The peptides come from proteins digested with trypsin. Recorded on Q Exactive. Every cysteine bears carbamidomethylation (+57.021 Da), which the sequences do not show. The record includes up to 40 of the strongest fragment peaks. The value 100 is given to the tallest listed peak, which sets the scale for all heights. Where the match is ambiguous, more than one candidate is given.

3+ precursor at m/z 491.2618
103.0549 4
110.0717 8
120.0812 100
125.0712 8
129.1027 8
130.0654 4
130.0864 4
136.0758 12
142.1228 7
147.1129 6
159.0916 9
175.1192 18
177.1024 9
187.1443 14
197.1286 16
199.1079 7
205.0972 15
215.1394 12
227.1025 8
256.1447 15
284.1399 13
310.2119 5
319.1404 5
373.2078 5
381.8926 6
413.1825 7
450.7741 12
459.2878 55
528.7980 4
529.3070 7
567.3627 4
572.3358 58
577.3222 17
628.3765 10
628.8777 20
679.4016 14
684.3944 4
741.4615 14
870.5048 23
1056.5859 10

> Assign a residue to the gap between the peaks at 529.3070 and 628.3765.
The gap amounts to 99.0695; the matching residue is valine (V) at residue mass 99.0684.

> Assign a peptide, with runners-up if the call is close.
FGNPWEIVRPEK
Confidence: 99%

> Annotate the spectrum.
m/z 120.0812: immonium F
m/z 870.5048: y7
m/z 577.3222: y9 2+
m/z 205.0972: b2
m/z 256.1447: int. PW-CO
m/z 741.4615: y6
m/z 284.1399: int. PW
m/z 1056.5859: y8
m/z 628.3765: y5
m/z 159.0916: immonium W
m/z 177.1024: a2
m/z 129.1027: y1-H2O
m/z 227.1025: int. PE
m/z 199.1079: int. PE-CO
m/z 529.3070: y4
m/z 413.1825: int. PWE
m/z 147.1129: y1
m/z 373.2078: y3
m/z 319.1404: b3
m/z 528.7980: y8 2+
m/z 130.0864: y1-NH3

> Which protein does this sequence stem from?
Alpha-1,4 glucan phosphorylase (glgP, Q1D055), residues 189 to 200.

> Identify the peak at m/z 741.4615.
mz=741.4615; ion=y6; description=the last 6 residues (IVRPEK), charge 1+